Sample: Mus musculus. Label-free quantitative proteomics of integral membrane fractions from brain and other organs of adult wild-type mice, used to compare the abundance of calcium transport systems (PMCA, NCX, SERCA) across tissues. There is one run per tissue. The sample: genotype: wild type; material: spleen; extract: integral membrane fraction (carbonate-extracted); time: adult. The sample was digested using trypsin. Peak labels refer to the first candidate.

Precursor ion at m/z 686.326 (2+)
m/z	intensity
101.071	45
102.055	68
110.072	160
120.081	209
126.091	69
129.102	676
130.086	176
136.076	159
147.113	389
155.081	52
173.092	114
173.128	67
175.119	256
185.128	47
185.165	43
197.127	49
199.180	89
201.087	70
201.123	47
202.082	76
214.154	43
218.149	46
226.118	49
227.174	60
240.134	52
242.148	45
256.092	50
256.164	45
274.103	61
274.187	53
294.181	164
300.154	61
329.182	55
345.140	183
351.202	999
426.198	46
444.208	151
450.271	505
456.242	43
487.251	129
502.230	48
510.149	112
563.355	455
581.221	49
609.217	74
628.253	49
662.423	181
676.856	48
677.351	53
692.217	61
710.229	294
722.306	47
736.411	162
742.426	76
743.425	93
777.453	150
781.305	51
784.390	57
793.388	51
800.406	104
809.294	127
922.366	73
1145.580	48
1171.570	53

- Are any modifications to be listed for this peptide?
  Yes: trioxidation on C5.

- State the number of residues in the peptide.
  Number of residues: 12.

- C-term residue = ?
  Lysine, written K.

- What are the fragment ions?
  102.055 E immonium, 120.081 F immonium, 129.102 y1-H2O, 130.086 y1-NH3, 147.113 y1, 173.092 a2, 201.087 b2, 294.181 y2, 329.182 b3, 351.202 y3, 426.198 b4-H2O, 444.208 b4, 450.271 y4, 510.149 internal KDC[Trioxidation]D, 563.355 y5, 662.423 y6, 692.217 b6-H2O, 710.229 b6, 777.453 y7, 781.305 a7, 809.294 b7, 1171.570 y10

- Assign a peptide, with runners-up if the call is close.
  AEKDC[Trioxidation]DVLVGFK (0.90)

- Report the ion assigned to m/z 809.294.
  Peak m/z 809.294 -> b7: the first 7 residues (AEKDCDV), charge 1+.

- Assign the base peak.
  m/z 351.202 = y3; the last 3 residues (GFK), charge 1+.

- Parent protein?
  Serine incorporator 3 (Serinc3, Q9QZI9), residues 85 to 96.

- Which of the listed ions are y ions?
  y1, y2, y3, y4, y5, y6, y7 and y10.